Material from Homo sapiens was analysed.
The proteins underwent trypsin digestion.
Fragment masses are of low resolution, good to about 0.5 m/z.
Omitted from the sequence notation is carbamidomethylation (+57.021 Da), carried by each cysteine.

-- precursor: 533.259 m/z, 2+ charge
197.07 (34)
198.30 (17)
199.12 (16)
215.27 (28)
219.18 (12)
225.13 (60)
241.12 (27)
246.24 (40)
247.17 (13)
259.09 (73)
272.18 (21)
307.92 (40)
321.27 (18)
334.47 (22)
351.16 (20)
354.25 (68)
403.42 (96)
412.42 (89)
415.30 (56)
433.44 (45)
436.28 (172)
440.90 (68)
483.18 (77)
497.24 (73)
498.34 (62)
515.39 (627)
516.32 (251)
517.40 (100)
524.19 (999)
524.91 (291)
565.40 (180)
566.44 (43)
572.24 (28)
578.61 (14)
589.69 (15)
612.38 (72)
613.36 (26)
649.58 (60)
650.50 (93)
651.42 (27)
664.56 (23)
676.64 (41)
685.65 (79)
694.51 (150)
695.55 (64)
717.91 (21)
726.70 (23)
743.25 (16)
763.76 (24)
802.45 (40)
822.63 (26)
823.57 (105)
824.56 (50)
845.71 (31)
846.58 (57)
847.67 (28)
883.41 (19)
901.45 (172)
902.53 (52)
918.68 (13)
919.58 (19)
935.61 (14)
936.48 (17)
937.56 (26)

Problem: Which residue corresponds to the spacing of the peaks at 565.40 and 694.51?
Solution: A gap of 129.11 fits glutamate (E), residue mass 129.04.

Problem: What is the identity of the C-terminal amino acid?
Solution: Lysine (K).

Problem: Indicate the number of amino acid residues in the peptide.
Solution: It contains 8 residues.

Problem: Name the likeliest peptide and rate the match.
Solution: ELEEEW(kyn)VK
Conf.: 0.90

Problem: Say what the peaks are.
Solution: 246.24 y_2, 436.28 y_3, 565.40 y_4, 694.51 y_5, 823.57 y_6, 412.42 y_6^2+, 403.42 y_6-H2O^2+, 225.13 b_2-H2O, 354.25 b_3-H2O, 483.18 b_4-H2O, 612.38 b_5-H2O, 802.45 b_6-H2O, 901.45 b_7-H2O, 215.27 a_2, 524.19 precursor-H2O^2+, 566.44 y_4 isotope, 613.36 b_5-H2O isotope, 695.55 y_5 isotope, 824.56 y_6 isotope, 902.53 b_7-H2O isotope

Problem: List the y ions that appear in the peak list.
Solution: y2, y3, y4, y5 and y6.

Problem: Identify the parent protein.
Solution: Cytoskeleton-associated protein 5 (CKAP5, Q14008), residues 213 to 220.